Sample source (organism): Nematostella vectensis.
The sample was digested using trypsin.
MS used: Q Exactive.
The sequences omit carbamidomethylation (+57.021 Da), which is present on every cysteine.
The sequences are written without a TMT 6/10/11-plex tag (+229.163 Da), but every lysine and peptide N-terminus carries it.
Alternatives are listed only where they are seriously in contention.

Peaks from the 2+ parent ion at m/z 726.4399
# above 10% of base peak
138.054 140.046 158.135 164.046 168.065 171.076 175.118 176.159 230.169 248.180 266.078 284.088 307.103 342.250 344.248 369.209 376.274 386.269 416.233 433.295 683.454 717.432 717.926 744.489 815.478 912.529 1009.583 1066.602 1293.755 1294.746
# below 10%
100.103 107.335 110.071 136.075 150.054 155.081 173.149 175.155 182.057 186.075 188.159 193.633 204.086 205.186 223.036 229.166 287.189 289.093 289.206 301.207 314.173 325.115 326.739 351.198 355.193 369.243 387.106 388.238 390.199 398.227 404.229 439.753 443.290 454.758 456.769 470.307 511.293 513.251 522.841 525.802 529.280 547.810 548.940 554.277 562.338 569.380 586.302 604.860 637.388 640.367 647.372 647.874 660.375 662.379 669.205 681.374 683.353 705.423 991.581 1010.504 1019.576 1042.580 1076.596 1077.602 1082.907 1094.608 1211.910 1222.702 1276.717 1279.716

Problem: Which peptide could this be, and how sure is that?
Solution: RGPPPGVEGK
Probability correct: 0.99

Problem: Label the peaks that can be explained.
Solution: [(376.274, "y1"), (433.295, "y2"), (562.338, "y3"), (815.478, "y6"), (912.529, "y7"), (456.769, "y7 2+"), (1009.583, "y8"), (1066.602, "y9"), (386.269, "b1"), (443.290, "b2"), (637.388, "b4"), (1019.576, "b8"), (1076.596, "b9"), (991.581, "y8-H2O"), (717.432, "prec-H2O 2+"), (717.926, "prec-NH3 2+"), (351.198, "int. PPGV"), (230.169, "cleaved tag")]

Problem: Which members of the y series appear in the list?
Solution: y1, y2, y3, y6, y7, y8 and y9.

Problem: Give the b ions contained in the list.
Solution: b1, b2, b4, b8 and b9.